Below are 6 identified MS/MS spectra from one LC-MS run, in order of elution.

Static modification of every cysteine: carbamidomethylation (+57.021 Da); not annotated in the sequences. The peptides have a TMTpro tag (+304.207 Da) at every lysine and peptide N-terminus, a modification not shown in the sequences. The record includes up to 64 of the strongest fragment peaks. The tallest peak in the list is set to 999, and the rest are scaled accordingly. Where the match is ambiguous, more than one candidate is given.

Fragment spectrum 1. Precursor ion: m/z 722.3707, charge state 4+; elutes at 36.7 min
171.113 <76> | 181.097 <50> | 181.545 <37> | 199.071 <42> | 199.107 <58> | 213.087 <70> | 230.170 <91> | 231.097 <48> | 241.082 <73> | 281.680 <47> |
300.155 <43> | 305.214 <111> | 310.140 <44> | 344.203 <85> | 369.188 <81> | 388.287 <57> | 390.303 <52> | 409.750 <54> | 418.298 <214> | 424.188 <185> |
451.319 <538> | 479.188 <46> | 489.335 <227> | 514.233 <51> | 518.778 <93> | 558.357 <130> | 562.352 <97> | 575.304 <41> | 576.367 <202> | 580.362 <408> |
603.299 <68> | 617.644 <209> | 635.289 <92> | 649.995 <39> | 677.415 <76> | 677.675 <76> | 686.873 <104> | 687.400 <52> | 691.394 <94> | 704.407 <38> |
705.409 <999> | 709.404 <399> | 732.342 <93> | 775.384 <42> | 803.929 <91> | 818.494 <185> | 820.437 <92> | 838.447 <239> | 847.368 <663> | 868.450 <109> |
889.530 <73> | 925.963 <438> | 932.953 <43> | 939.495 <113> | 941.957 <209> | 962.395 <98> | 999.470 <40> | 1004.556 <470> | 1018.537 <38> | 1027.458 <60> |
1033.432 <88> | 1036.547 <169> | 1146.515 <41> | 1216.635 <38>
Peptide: LASELADPDRPHEDPTEEEK
Match confidence: 99%
Not ruled out: -
PTMs: only the fixed ones; From protein: Sodium-dependent phosphate transporter 2 (Slc20a2, Q80UP8); Protein positions: 457-476
Peak labels:
171.113 <76> PT-28 internal | 181.097 <50> PT-18 internal | 181.545 <37> none | 199.071 <42> none | 199.107 <58> PT internal | 213.087 <70> DP internal | 230.170 <91> none | 231.097 <48> TE internal | 241.082 <73> none | 281.680 <47> y2-18^2+ |
300.155 <43> LAD internal | 305.214 <111> tag ion | 310.140 <44> none | 344.203 <85> none | 369.188 <81> PDR internal | 388.287 <57> none | 390.303 <52> a1 | 409.750 <54> none | 418.298 <214> b1 | 424.188 <185> none |
451.319 <538> y1 | 479.188 <46> PHED internal | 489.335 <227> b2 | 514.233 <51> none | 518.778 <93> y6^2+ | 558.357 <130> b3-18 | 562.352 <97> y2-18 | 575.304 <41> none | 576.367 <202> b3 | 580.362 <408> y2 |
603.299 <68> PDRPH internal | 617.644 <209> b14^3+ | 635.289 <92> none | 649.995 <39> b15^3+ | 677.415 <76> a4 | 677.675 <76> none | 686.873 <104> b10^2+ | 687.400 <52> b4-18 | 691.394 <94> y3-18 | 704.407 <38> none |
705.409 <999> b4 | 709.404 <399> y3 | 732.342 <93> PDRPHE internal | 775.384 <42> none | 803.929 <91> b12^2+ | 818.494 <185> b5 | 820.437 <92> y4-18 | 838.447 <239> y4 | 847.368 <663> none | 868.450 <109> b13^2+ |
889.530 <73> b6 | 925.963 <438> b14^2+ | 932.953 <43> y13-18^2+ | 939.495 <113> y5 | 941.957 <209> y13^2+ | 962.395 <98> none | 999.470 <40> y14^2+ | 1004.556 <470> b7 | 1018.537 <38> y6-18 | 1027.458 <60> none |
1033.432 <88> none | 1036.547 <169> y6 | 1146.515 <41> none | 1216.635 <38> b9

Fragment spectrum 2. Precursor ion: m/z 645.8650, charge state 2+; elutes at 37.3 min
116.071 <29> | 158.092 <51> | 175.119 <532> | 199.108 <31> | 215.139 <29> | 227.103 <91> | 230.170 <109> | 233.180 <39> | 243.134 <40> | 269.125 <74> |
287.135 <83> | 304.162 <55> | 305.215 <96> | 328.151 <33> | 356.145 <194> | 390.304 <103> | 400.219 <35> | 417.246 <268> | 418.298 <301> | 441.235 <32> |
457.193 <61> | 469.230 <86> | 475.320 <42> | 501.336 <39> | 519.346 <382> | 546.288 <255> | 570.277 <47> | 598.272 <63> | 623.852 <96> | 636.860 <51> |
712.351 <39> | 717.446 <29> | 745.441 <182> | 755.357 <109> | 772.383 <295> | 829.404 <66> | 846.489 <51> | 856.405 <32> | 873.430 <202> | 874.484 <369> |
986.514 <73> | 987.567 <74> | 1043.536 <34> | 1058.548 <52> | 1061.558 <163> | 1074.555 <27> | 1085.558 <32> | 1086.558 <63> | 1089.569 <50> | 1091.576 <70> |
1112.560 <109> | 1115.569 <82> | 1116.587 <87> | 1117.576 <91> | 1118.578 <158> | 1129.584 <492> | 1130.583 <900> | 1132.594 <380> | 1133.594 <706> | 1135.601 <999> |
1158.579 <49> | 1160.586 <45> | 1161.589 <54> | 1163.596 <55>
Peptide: LTPEEIER
Match confidence: 99%
Not ruled out: -
PTMs: only the fixed ones; From protein: Endoplasmic reticulum chaperone BiP (Hspa5, P20029); Protein positions: 534-541
Peak labels:
116.071 <29> none | 158.092 <51> y1-17 | 175.119 <532> y1 | 199.108 <31> none | 215.139 <29> none | 227.103 <91> none | 230.170 <109> none | 233.180 <39> none | 243.134 <40> none | 269.125 <74> none |
287.135 <83> y2-17 | 304.162 <55> y2 | 305.215 <96> tag ion | 328.151 <33> TPE internal | 356.145 <194> PEE internal | 390.304 <103> a1 | 400.219 <35> y3-17 | 417.246 <268> y3 | 418.298 <301> b1 | 441.235 <32> none |
457.193 <61> TPEE internal | 469.230 <86> PEEI internal | 475.320 <42> none | 501.336 <39> b2-18 | 519.346 <382> b2 | 546.288 <255> y4 | 570.277 <47> none | 598.272 <63> PEEIE internal | 623.852 <96> none | 636.860 <51> p-18^2+ |
712.351 <39> none | 717.446 <29> a4 | 745.441 <182> b4 | 755.357 <109> y6-17 | 772.383 <295> y6 | 829.404 <66> none | 846.489 <51> a5 | 856.405 <32> y7-17 | 873.430 <202> y7 | 874.484 <369> b5 |
986.514 <73> none | 987.567 <74> b6 | 1043.536 <34> none | 1058.548 <52> none | 1061.558 <163> none | 1074.555 <27> none | 1085.558 <32> none | 1086.558 <63> none | 1089.569 <50> none | 1091.576 <70> none |
1112.560 <109> none | 1115.569 <82> none | 1116.587 <87> none | 1117.576 <91> none | 1118.578 <158> none | 1129.584 <492> none | 1130.583 <900> none | 1132.594 <380> none | 1133.594 <706> none | 1135.601 <999> none |
1158.579 <49> none | 1160.586 <45> none | 1161.589 <54> none | 1163.596 <55> none

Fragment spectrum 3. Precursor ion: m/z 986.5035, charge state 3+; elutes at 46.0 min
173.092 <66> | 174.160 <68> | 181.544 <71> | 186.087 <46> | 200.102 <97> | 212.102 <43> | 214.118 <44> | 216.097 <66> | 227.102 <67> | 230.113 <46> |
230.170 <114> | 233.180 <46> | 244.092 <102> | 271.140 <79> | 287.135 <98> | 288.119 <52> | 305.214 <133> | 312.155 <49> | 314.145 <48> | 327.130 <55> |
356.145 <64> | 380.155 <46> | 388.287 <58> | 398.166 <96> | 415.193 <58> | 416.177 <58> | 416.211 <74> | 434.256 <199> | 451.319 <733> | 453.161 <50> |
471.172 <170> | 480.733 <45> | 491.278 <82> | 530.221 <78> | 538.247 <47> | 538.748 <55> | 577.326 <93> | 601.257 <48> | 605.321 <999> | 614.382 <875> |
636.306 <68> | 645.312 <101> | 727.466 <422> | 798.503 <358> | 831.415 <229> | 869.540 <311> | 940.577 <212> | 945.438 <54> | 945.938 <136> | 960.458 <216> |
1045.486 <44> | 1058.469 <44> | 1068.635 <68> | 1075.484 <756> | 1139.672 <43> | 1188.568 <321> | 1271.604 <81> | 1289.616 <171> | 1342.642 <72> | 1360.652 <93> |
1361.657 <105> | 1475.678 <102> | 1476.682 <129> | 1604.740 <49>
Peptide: EGNPEEDITADQTNAQAAALYK
Match confidence: 99%
Not ruled out: -
PTMs: only the fixed ones; From protein: Macrophage-capping protein (Capg, Q99LB4); Protein positions: 233-254
Peak labels:
173.092 <66> TA internal | 174.160 <68> none | 181.544 <71> none | 186.087 <46> NA internal | 200.102 <97> AQ internal | 212.102 <43> NP internal | 214.118 <44> AAA internal | 216.097 <66> TN internal | 227.102 <67> PE internal | 230.113 <46> QT internal |
230.170 <114> none | 233.180 <46> none | 244.092 <102> DQ internal | 271.140 <79> AQA internal | 287.135 <98> TNA internal | 288.119 <52> TAD internal | 305.214 <133> tag ion | 312.155 <49> none | 314.145 <48> NAQ internal | 327.130 <55> none |
356.145 <64> PEE internal | 380.155 <46> none | 388.287 <58> none | 398.166 <96> GNPE internal | 415.193 <58> QTNA internal | 416.177 <58> TADQ internal | 416.211 <74> none | 434.256 <199> b1 | 451.319 <733> y1 | 453.161 <50> none |
471.172 <170> PEED internal | 480.733 <45> none | 491.278 <82> b2 | 530.221 <78> none | 538.247 <47> none | 538.748 <55> none | 577.326 <93> a3 | 601.257 <48> none | 605.321 <999> b3 | 614.382 <875> y2 |
636.306 <68> none | 645.312 <101> none | 727.466 <422> y3 | 798.503 <358> y4 | 831.415 <229> b5 | 869.540 <311> y5 | 940.577 <212> y6 | 945.438 <54> none | 945.938 <136> none | 960.458 <216> b6 |
1045.486 <44> none | 1058.469 <44> none | 1068.635 <68> y7 | 1075.484 <756> b7 | 1139.672 <43> y8 | 1188.568 <321> b8 | 1271.604 <81> b9-18 | 1289.616 <171> b9 | 1342.642 <72> b10-18 | 1360.652 <93> b10 |
1361.657 <105> b10 isotope | 1475.678 <102> b11 | 1476.682 <129> b11 isotope | 1604.740 <49> none

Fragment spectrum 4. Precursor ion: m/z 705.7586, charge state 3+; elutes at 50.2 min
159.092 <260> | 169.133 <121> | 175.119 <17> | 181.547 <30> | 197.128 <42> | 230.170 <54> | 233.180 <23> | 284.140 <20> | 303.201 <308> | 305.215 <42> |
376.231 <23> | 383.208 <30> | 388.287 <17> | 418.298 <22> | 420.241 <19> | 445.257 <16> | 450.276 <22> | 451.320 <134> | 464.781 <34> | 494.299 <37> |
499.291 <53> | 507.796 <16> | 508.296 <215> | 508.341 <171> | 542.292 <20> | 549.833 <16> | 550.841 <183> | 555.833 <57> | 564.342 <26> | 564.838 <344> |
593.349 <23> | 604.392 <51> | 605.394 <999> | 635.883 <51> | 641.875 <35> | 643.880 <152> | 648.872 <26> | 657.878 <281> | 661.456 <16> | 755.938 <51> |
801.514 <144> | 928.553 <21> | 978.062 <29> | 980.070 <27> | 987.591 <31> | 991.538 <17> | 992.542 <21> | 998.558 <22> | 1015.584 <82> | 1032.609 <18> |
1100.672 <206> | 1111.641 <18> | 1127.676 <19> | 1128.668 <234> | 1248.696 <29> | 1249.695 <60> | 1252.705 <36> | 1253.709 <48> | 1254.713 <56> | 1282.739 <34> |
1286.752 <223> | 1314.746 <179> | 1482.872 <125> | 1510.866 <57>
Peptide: DRGPVVSLWPVPGK
Match confidence: 99%
Not ruled out: -
PTMs: only the fixed ones; From protein: Glycerophosphocholine cholinephosphodiesterase ENPP6 (Enpp6, Q8BGN3); Protein positions: 269-282
Peak labels:
159.092 <260> immonium W | 169.133 <121> PV-28 internal | 175.119 <17> none | 181.547 <30> none | 197.128 <42> PV internal | 230.170 <54> none | 233.180 <23> none | 284.140 <20> WP internal | 303.201 <308> y3^2+ | 305.215 <42> tag ion |
376.231 <23> none | 383.208 <30> WPV internal | 388.287 <17> none | 418.298 <22> none | 420.241 <19> b1 | 445.257 <16> none | 450.276 <22> none | 451.320 <134> y1 | 464.781 <34> b6^2+ | 494.299 <37> y6^2+ |
499.291 <53> b7-18^2+ | 507.796 <16> none | 508.296 <215> b7^2+ | 508.341 <171> y2 | 542.292 <20> none | 549.833 <16> none | 550.841 <183> y7^2+ | 555.833 <57> b8-18^2+ | 564.342 <26> none | 564.838 <344> b8^2+ |
593.349 <23> none | 604.392 <51> none | 605.394 <999> y3 | 635.883 <51> none | 641.875 <35> none | 643.880 <152> none | 648.872 <26> b9-18^2+ | 657.878 <281> b9^2+ | 661.456 <16> none | 755.938 <51> b11^2+ |
801.514 <144> y5 | 928.553 <21> b6 | 978.062 <29> none | 980.070 <27> none | 987.591 <31> y6 | 991.538 <17> none | 992.542 <21> none | 998.558 <22> b7-17 | 1015.584 <82> b7 | 1032.609 <18> none |
1100.672 <206> y7 | 1111.641 <18> b8-17 | 1127.676 <19> none | 1128.668 <234> b8 | 1248.696 <29> none | 1249.695 <60> none | 1252.705 <36> none | 1253.709 <48> none | 1254.713 <56> none | 1282.739 <34> none |
1286.752 <223> a9 | 1314.746 <179> b9 | 1482.872 <125> a11 | 1510.866 <57> b11

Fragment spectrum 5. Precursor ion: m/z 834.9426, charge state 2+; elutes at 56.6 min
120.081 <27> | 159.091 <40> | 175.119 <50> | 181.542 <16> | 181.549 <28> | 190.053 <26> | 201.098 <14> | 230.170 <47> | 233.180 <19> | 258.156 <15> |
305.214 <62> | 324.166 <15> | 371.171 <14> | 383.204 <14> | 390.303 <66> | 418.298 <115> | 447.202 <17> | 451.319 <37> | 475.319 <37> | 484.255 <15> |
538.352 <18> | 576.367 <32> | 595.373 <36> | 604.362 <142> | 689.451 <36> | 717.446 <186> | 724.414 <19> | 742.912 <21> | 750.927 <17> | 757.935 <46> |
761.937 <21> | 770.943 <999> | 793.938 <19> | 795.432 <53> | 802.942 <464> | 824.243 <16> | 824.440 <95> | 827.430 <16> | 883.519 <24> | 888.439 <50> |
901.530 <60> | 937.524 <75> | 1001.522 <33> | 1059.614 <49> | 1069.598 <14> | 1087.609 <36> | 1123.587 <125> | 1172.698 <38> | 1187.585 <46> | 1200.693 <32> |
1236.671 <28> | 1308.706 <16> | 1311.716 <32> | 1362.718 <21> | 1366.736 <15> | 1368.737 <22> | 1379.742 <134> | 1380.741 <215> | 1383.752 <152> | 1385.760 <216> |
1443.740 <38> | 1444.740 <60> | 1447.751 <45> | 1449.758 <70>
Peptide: LGELPSWIM[Oxidation]M[Oxidation]R
Match confidence: 99%
Not ruled out: -
PTMs: oxidation on M9 and oxidation on M10; From protein: ATP synthase F(0) complex subunit f, mitochondrial (Atp5mf, P56135); Protein positions: 17-27
Peak labels:
120.081 <27> none | 159.091 <40> immonium W | 175.119 <50> y1 | 181.542 <16> none | 181.549 <28> none | 190.053 <26> none | 201.098 <14> none | 230.170 <47> none | 233.180 <19> none | 258.156 <15> y2-64 |
305.214 <62> tag ion | 324.166 <15> none | 371.171 <14> none | 383.204 <14> none | 390.303 <66> a1 | 418.298 <115> b1 | 447.202 <17> none | 451.319 <37> none | 475.319 <37> b2 | 484.255 <15> none |
538.352 <18> none | 576.367 <32> a3 | 595.373 <36> none | 604.362 <142> b3 | 689.451 <36> a4 | 717.446 <186> b4 | 724.414 <19> none | 742.912 <21> none | 750.927 <17> none | 757.935 <46> none |
761.937 <21> none | 770.943 <999> none | 793.938 <19> none | 795.432 <53> none | 802.942 <464> p-64^2+ | 824.243 <16> none | 824.440 <95> none | 827.430 <16> none | 883.519 <24> b6-18 | 888.439 <50> y7-64 |
901.530 <60> b6 | 937.524 <75> none | 1001.522 <33> y8-64 | 1059.614 <49> a7 | 1069.598 <14> b7-18 | 1087.609 <36> b7 | 1123.587 <125> none | 1172.698 <38> a8 | 1187.585 <46> y10-64 | 1200.693 <32> b8 |
1236.671 <28> none | 1308.706 <16> none | 1311.716 <32> none | 1362.718 <21> none | 1366.736 <15> none | 1368.737 <22> none | 1379.742 <134> none | 1380.741 <215> none | 1383.752 <152> none | 1385.760 <216> none |
1443.740 <38> none | 1444.740 <60> none | 1447.751 <45> none | 1449.758 <70> none

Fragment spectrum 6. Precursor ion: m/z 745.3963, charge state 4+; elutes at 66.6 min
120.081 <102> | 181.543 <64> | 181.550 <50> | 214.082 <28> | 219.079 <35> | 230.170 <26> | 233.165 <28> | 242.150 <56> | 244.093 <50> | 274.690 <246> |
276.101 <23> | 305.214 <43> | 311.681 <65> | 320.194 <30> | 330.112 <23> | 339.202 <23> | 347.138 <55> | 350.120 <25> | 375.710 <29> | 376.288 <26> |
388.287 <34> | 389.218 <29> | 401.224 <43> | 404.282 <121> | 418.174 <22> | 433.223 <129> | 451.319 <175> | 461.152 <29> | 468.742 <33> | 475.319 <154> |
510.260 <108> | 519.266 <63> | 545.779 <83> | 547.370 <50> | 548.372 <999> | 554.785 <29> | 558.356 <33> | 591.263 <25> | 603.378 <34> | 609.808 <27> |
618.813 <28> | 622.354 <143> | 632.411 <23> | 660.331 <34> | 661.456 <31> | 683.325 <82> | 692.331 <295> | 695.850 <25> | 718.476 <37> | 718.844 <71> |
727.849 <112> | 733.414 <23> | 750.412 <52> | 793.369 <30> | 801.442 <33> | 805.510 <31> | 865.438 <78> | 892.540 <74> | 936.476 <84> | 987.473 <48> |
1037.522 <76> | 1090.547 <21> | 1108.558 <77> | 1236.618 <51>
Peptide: VAM[Oxidation]QDATAQM[Oxidation]AMLQFISSGLPK
Match confidence: 98%
Not ruled out: -
PTMs: oxidation on M3 and oxidation on M10; From protein: Aconitate hydratase, mitochondrial (Aco2, Q99KI0); Protein positions: 96-117
Peak labels:
120.081 <102> immonium F | 181.543 <64> none | 181.550 <50> none | 214.082 <28> none | 219.079 <35> AM[Oxidation] internal | 230.170 <26> none | 233.165 <28> none | 242.150 <56> LQ internal | 244.093 <50> QD internal | 274.690 <246> y2^2+ |
276.101 <23> M[Oxidation]Q internal | 305.214 <43> tag ion | 311.681 <65> none | 320.194 <30> none | 330.112 <23> none | 339.202 <23> none | 347.138 <55> AM[Oxidation]Q internal | 350.120 <25> M[Oxidation]AM internal | 375.710 <29> none | 376.288 <26> a1 |
388.287 <34> none | 389.218 <29> LQF internal | 401.224 <43> none | 404.282 <121> b1 | 418.174 <22> AQM[Oxidation]A internal | 433.223 <129> none | 451.319 <175> y1 | 461.152 <29> none | 468.742 <33> none | 475.319 <154> b2 |
510.260 <108> none | 519.266 <63> none | 545.779 <83> none | 547.370 <50> none | 548.372 <999> y2 | 554.785 <29> none | 558.356 <33> b3-64 | 591.263 <25> none | 603.378 <34> none | 609.808 <27> none |
618.813 <28> none | 622.354 <143> b3 | 632.411 <23> none | 660.331 <34> none | 661.456 <31> y3 | 683.325 <82> none | 692.331 <295> none | 695.850 <25> none | 718.476 <37> y4 | 718.844 <71> none |
727.849 <112> none | 733.414 <23> none | 750.412 <52> b4 | 793.369 <30> none | 801.442 <33> b5-64 | 805.510 <31> y5 | 865.438 <78> b5 | 892.540 <74> y6 | 936.476 <84> b6 | 987.473 <48> none |
1037.522 <76> b7 | 1090.547 <21> b8-18 | 1108.558 <77> b8 | 1236.618 <51> b9

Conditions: Species sampled: Mus musculus. Proteins were digested with trypsin. These are HCD spectra acquired on Orbitrap Eclipse.